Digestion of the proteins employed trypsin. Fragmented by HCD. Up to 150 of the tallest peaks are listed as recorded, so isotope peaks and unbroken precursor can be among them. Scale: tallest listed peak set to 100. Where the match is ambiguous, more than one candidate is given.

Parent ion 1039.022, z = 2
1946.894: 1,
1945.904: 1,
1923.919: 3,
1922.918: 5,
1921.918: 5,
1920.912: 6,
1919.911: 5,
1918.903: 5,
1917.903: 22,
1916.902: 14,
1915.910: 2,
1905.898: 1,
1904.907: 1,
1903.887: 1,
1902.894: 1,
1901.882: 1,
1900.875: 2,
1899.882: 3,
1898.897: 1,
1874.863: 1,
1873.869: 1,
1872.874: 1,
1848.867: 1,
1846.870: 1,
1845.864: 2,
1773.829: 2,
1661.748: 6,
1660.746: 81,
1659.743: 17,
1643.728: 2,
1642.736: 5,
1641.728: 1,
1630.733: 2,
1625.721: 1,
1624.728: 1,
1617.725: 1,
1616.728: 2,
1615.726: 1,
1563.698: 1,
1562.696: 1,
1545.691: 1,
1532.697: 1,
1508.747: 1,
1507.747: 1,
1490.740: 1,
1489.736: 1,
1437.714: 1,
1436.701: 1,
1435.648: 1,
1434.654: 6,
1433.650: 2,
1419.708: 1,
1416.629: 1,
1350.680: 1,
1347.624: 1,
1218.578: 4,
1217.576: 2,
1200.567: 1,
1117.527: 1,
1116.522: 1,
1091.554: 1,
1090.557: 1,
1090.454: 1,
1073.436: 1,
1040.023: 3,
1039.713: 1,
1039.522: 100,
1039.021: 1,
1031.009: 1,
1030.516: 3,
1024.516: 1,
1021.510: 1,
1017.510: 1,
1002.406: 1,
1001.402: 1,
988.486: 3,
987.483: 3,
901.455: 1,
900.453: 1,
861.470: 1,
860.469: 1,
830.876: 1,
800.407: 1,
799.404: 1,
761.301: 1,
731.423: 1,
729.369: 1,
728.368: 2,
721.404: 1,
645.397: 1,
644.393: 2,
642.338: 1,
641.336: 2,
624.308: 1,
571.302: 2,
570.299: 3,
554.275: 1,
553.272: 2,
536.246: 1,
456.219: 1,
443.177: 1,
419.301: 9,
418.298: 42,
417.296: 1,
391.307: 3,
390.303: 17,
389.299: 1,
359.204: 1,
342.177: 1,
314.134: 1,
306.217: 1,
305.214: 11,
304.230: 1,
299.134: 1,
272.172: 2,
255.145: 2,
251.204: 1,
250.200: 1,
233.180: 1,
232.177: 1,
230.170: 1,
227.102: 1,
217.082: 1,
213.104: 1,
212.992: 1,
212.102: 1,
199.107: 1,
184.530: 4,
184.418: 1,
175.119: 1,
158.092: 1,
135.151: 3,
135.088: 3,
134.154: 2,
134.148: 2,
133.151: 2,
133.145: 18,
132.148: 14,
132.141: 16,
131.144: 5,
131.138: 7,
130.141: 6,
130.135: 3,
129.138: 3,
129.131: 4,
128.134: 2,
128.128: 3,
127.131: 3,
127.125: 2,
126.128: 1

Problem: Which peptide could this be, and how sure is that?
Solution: (+304.21)-IPESETESTASAPNSPR
P(correct): 99%

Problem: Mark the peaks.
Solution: 126.128 is reporter, 127.125 is reporter, 127.131 is reporter, 128.128 is reporter, 128.134 is reporter, 129.131 is reporter, 129.138 is reporter, 130.135 is reporter, 130.141 is reporter, 131.138 is reporter, 131.144 is reporter, 132.141 is reporter, 132.148 is reporter, 133.145 is reporter, 133.151 is reporter, 134.148 is reporter, 134.154 is reporter, 135.151 is reporter, 158.092 is y1-NH3, 175.119 is y1, 255.145 is y2-NH3, 272.172 is y2, 299.134 is internal PNS, 305.214 is tag ion, 306.217 is tag ion iso1, 314.134 is internal PES, 342.177 is y3-NH3, 359.204 is y3, 390.303 is a1, 391.307 is a1 iso1, 418.298 is b1, 419.301 is b1 iso1, 443.177 is internal PESE, 456.219 is y4-NH3, 553.272 is y5-NH3, 554.275 is y5-NH3 iso1, 570.299 is y5, 571.302 is y5 iso1, 624.308 is y6-NH3, 641.336 is y6, 642.338 is y6 iso1, 644.393 is b3, 645.397 is b3 iso1, 728.368 is y7, 729.369 is y7 iso1, 731.423 is b4, 799.404 is y8, 800.407 is y8 iso1, 860.469 is b5, 861.470 is b5 iso1, 900.453 is y9, 901.455 is y9 iso1, 987.483 is y10, 988.486 is y10 iso1, 1030.516 is precursor-NH3^2, 1031.009 is precursor-NH3^2 iso1, 1039.021 is precursor^2, 1090.557 is b7, 1091.554 is b7 iso1, 1116.522 is y11, 1117.527 is y11 iso1, 1217.576 is y12, 1416.629 is y14-NH3, 1433.650 is y14, 1436.701 is b11, 1437.714 is b11 iso1, 1489.736 is b12-H2O, 1507.747 is b12, 1562.696 is y15, 1641.728 is y16-H2O, 1659.743 is y16